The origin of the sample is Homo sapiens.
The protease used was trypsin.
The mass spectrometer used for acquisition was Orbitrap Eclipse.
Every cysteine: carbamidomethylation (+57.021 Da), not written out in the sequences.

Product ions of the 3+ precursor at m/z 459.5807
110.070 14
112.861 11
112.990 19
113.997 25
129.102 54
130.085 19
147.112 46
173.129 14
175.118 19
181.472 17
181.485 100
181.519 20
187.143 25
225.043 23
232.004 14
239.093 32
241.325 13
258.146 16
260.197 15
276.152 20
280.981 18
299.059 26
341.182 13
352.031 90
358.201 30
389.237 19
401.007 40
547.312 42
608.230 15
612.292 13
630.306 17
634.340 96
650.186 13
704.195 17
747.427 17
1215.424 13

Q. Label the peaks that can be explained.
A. b2++ at 129.102 | y1-NH3+ at 130.085 | y1+ at 147.112 | y2-H2O+ at 258.146 | y2+ at 276.152 | y3+ at 389.237 | y5+ at 547.312 | b5-H2O+ at 612.292 | b5+ at 630.306 | y6+ at 634.340 | y7+ at 747.427

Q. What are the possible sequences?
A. KKDEELSSALEK (confidence 0.99)

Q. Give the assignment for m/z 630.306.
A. Assignment for m/z 630.306: b5+, i.e. the first 5 residues (KKDEE), charge 1+.

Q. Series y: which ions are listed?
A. y1, y2, y3, y5, y6 and y7.

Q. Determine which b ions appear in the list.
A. b2 and b5.

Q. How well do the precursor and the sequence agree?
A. Calculated m/z: 459.5804; error: +0.6 ppm.